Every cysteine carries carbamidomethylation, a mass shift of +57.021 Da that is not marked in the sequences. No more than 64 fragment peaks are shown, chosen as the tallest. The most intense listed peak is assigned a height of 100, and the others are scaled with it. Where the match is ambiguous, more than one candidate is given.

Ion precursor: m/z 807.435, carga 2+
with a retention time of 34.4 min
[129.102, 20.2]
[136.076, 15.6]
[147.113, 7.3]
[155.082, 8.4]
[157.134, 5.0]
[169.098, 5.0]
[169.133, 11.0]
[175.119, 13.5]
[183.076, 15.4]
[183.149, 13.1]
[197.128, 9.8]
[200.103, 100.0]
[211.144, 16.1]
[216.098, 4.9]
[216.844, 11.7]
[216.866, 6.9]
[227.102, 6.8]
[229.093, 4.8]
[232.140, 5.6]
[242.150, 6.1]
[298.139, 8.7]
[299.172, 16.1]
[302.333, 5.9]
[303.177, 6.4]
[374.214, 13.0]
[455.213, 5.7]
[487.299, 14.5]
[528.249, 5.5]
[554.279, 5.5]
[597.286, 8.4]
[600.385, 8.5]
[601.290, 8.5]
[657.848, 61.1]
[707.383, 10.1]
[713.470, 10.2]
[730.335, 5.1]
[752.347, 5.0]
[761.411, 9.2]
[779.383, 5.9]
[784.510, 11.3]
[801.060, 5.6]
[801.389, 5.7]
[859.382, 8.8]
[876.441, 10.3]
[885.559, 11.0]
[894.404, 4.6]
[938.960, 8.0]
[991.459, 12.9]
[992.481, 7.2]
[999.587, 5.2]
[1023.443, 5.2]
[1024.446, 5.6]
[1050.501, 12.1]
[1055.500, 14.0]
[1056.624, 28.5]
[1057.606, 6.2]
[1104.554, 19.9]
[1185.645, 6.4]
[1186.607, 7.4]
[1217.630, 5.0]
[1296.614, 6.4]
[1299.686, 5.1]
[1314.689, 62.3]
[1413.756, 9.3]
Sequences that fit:
- VTNNEGNTALILAAGR (very strong)
Modifications: none | Cleavages seen: 14 of 15 | Neutral mass: 1612.855 Da
Labelled peaks:
[129.102, 20.2] ?
[136.076, 15.6] ?
[147.113, 7.3] ?
[155.082, 8.4] ?
[157.134, 5.0] ?
[169.098, 5.0] ?
[169.133, 11.0] ?
[175.119, 13.5] y1
[183.076, 15.4] ?
[183.149, 13.1] ?
[197.128, 9.8] ?
[200.103, 100.0] ?
[211.144, 16.1] ?
[216.098, 4.9] ?
[216.844, 11.7] ?
[216.866, 6.9] ?
[227.102, 6.8] ?
[229.093, 4.8] ?
[232.140, 5.6] y2
[242.150, 6.1] ?
[298.139, 8.7] b3-NH3
[299.172, 16.1] ?
[302.333, 5.9] ?
[303.177, 6.4] y3
[374.214, 13.0] y4
[455.213, 5.7] ?
[487.299, 14.5] y5
[528.249, 5.5] ?
[554.279, 5.5] ?
[597.286, 8.4] ?
[600.385, 8.5] y6
[601.290, 8.5] ?
[657.848, 61.1] ?
[707.383, 10.1] y14²⁺
[713.470, 10.2] y7
[730.335, 5.1] ?
[752.347, 5.0] ?
[761.411, 9.2] ?
[779.383, 5.9] ?
[784.510, 11.3] y8
[801.060, 5.6] ?
[801.389, 5.7] ?
[859.382, 8.8] ?
[876.441, 10.3] ?
[885.559, 11.0] y9
[894.404, 4.6] ?
[938.960, 8.0] ?
[991.459, 12.9] ?
[992.481, 7.2] ?
[999.587, 5.2] y10
[1023.443, 5.2] ?
[1024.446, 5.6] ?
[1050.501, 12.1] ?
[1055.500, 14.0] ?
[1056.624, 28.5] y11
[1057.606, 6.2] ?
[1104.554, 19.9] ?
[1185.645, 6.4] y12
[1186.607, 7.4] ?
[1217.630, 5.0] ?
[1296.614, 6.4] ?
[1299.686, 5.1] y13
[1314.689, 62.3] ?
[1413.756, 9.3] y14
Another precursor seems to contribute: AQVPLLDDSEELRK (2+), giving y1 147.113, b2 200.103, b3 299.172, y6 761.411, y7 876.441, y9 1104.554, y11 1314.689

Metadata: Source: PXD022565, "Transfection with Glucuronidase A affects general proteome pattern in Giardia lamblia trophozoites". The specimen is from Giardia duodenalis assemblage B. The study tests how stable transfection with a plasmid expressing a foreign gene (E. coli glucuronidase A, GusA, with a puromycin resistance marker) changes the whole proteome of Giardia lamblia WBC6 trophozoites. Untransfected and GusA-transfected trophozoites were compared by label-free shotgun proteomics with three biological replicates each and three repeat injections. The sample: strain: WBC6; material: trophozoites; genotype: wild type (untransfected); medium: modified TYI-S-33. Digest: trypsin. How were the spectra acquired? On Q Exactive HF, using HCD.